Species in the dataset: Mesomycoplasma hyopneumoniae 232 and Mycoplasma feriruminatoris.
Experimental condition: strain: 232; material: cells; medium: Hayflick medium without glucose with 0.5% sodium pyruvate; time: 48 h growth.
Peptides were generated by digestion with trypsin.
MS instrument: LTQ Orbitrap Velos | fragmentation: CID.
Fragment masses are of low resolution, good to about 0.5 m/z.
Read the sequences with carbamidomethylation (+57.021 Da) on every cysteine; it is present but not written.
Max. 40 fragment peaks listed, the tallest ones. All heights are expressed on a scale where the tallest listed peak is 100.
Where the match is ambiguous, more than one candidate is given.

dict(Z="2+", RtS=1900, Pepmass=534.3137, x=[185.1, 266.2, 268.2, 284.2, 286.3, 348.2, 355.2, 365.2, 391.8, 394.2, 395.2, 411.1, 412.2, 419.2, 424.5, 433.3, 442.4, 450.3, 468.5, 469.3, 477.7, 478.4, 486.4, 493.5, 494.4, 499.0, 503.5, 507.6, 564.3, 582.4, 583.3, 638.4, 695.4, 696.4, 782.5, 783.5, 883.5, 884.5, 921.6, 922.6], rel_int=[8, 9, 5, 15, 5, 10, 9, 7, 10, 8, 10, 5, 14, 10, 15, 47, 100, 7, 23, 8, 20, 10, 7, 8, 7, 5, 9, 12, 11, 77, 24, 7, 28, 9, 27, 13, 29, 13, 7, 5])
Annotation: 185.1 is b2+; 266.2 is y2-H2O+; 268.2 is b3-H2O+; 284.2 is y2+; 286.3 is b3+; 348.2 is y6++; 355.2 is b4-H2O+; 391.8 is y7++; 394.2 is y3-H2O+; 395.2 is y3-NH3+; 412.2 is y3+; 433.3 is y8-H2O++; 442.4 is y8++; 477.7 is y9++; 486.4 is b5+; 564.3 is y5-H2O+; 582.4 is y5+; 583.3 is y5+ iso1; 638.4 is b7-H2O+; 695.4 is y6+; 696.4 is y6+ iso1; 782.5 is y7+; 783.5 is y7+ iso1; 883.5 is y8+; 884.5 is y8+ iso1; 921.6 is b9+; 922.6 is b9+ iso1
Interpretation: LATSLAVQHK
Conf.: high
Modified residues: none | Chemical formula: C47H82N14O14 | Monoisotopic mass: 1066.6135 Da | Share of listed intensity explained: 81% | Cleavages seen: 8 of 9 | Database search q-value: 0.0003 | Protein match: Uncharacterized protein (mhp493, Q600G2) | Protein positions: 995-1004 | Species: Mesomycoplasma hyopneumoniae | Precursor neutral mass: 1066.613 Da